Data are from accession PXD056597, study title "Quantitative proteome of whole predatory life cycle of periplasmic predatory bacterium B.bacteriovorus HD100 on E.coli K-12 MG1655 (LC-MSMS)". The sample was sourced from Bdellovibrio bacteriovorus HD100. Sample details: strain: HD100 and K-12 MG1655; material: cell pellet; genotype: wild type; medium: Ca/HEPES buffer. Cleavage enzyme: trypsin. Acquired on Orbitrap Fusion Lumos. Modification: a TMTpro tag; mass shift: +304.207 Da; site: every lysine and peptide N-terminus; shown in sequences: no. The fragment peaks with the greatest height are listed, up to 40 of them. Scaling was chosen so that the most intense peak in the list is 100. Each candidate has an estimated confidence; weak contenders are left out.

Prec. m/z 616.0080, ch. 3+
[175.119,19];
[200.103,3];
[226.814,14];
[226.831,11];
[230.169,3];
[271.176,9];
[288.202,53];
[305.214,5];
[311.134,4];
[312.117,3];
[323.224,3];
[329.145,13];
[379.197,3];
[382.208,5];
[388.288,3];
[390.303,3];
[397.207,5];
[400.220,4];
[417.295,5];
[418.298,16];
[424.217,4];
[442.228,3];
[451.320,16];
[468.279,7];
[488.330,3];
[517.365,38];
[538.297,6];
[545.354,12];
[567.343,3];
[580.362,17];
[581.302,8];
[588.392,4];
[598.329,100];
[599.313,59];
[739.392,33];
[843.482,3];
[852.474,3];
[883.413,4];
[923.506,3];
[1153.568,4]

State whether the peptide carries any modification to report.
Nope.

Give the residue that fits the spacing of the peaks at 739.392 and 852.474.
The gap equals 113.082 and corresponds to leucine or isoleucine (L/I), which has a residue mass of 113.084.

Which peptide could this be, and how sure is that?
YVGDIADDIEK (prob. 99%)

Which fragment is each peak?
b4: 739.39
y2: 580.36
y1: 451.32
b1: 468.28
intact tag: 305.21
b8: 1153.57
b2: 567.34
b5: 852.47
b6: 923.51